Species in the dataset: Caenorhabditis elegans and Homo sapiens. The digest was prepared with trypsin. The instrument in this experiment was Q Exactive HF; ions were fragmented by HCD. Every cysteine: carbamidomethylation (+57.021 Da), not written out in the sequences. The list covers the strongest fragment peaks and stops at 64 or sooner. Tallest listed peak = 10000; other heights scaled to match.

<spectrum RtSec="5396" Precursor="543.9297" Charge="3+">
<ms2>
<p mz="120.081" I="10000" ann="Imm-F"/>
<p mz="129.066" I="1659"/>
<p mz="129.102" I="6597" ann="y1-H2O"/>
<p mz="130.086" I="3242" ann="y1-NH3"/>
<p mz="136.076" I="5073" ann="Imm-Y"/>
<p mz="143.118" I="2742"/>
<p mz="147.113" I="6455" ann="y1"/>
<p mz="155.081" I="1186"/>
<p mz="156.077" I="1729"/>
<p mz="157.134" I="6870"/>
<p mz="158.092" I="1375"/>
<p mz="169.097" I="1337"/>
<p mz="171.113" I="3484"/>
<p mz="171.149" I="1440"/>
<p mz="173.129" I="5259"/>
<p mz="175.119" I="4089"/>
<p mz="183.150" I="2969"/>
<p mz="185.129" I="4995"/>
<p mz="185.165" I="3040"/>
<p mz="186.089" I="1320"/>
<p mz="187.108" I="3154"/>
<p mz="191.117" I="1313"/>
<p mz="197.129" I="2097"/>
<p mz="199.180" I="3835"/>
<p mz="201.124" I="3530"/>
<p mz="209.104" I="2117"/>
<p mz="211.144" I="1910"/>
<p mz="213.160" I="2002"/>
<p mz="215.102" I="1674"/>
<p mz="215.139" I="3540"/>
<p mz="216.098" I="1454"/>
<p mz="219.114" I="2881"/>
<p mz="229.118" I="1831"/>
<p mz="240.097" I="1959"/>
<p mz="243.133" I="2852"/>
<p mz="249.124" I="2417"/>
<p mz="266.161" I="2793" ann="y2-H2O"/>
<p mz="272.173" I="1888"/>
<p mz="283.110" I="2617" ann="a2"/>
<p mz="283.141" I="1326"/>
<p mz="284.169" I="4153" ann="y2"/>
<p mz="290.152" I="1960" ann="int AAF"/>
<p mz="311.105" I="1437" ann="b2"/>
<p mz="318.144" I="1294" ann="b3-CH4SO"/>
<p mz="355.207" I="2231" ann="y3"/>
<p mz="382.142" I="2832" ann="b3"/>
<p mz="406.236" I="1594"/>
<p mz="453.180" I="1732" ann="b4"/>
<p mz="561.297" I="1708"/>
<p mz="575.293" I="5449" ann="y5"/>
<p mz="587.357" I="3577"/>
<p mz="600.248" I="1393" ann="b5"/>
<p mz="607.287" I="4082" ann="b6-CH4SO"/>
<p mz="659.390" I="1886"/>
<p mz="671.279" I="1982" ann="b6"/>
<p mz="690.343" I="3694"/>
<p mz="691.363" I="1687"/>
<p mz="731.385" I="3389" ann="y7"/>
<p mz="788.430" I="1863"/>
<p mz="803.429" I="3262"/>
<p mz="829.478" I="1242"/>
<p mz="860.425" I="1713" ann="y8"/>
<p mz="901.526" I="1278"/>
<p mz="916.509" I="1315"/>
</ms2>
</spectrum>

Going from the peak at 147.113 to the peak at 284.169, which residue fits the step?
The gap amounts to 137.056; the matching residue is histidine (H) at residue mass 137.059.

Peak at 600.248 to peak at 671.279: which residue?
Spacing 71.031 -> alanine (A), residue mass 71.037.

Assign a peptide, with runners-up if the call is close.
  M[Oxidation]YAAFAVEGVGYAHK | 99%

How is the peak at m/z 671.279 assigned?
It is b6 at m/z 671.279: the first 6 residues (MYAAFA), charge 1+.

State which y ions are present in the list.
y1, y2, y3, y5, y7 and y8.

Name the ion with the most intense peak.
Peak at m/z 120.081, assigned Imm-F: the immonium ion of phenylalanine.